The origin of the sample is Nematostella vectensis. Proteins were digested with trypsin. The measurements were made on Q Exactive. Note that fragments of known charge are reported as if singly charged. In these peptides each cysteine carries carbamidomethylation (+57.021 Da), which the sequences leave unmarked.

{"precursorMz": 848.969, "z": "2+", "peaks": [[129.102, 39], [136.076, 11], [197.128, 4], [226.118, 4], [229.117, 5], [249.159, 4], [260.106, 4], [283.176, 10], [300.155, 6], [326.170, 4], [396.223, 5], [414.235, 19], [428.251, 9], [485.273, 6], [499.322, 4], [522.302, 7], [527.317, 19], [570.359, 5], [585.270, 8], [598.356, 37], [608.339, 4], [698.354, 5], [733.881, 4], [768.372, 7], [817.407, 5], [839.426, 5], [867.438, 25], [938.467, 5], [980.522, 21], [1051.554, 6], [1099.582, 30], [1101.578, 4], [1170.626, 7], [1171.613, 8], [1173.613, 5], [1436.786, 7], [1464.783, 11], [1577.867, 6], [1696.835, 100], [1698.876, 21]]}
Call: GLKDIAPGKPVECVIT, probability 0.90
Modified residues: only the fixed ones
Calculated monoisotopic mass: 1695.9229 Da
Explained intensity: 42%
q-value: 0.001
Source protein: aconitate hydratase (NEMVEDRAFT_v1g179073, A7RKR4)
Neutral mass: 1695.923 Da
Specificity: one end was not made by the enzyme
Order taken from the database: G1-D4, P7-K9, P10-V14
Marked peaks:
226.118 APG internal
283.176 PGK internal
300.155 DIA internal
326.170 PVE internal
396.223 b4-H2O
414.235 b4
428.251 KDIA internal
499.322 a5
527.317 b5
570.359 a6
585.270 PVECV internal
598.356 b6
608.339 PGKPVE internal
698.354 PVECVI internal
817.407 y7
1099.582 y10
1170.626 y11
1436.786 a14
1464.783 b14
1577.867 b15